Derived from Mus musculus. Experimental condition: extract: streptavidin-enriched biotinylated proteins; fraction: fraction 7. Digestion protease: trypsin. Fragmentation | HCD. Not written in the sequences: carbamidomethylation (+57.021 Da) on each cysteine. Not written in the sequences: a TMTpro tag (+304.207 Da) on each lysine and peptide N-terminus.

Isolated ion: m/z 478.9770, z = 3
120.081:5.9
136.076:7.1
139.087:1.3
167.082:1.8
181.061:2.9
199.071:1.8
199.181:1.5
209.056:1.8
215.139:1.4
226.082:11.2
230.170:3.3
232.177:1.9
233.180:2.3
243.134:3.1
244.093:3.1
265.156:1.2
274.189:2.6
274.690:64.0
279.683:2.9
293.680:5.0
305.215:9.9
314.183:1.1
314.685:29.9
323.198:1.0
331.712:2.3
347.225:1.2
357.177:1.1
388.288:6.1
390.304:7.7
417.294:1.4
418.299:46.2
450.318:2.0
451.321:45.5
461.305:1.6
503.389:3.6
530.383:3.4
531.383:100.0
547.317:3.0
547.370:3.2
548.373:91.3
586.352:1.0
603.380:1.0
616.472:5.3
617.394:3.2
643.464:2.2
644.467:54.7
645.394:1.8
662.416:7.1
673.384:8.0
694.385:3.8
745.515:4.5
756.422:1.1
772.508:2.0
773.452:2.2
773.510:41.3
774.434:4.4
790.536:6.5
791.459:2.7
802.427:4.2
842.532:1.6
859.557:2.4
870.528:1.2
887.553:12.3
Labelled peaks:
y1	451.321
y2	548.373
y2^2	274.690
y3	662.416
y3^2	331.712
y4	791.459
b1	418.299
b2	531.383
b3	644.467
b4	773.510
b5	887.553
y3-17	645.394
y3-17^2	323.198
y4-18	773.452
y4-17	774.434
b5-17	870.528
a1	390.304
a2	503.389
a3	616.472
a4	745.515
a5	859.557
int(LE-28)	215.139
int(EN-18)	226.082
int(LE)	243.134
int(EN)	244.093
int(LEN)	357.177
cleaved tag	305.215
Rank 1: LLLENPK
Confidence in the match: 0.70
Runners-up: ILIENPK (prob. 0.25)
Mass alone cannot separate the I and L versions.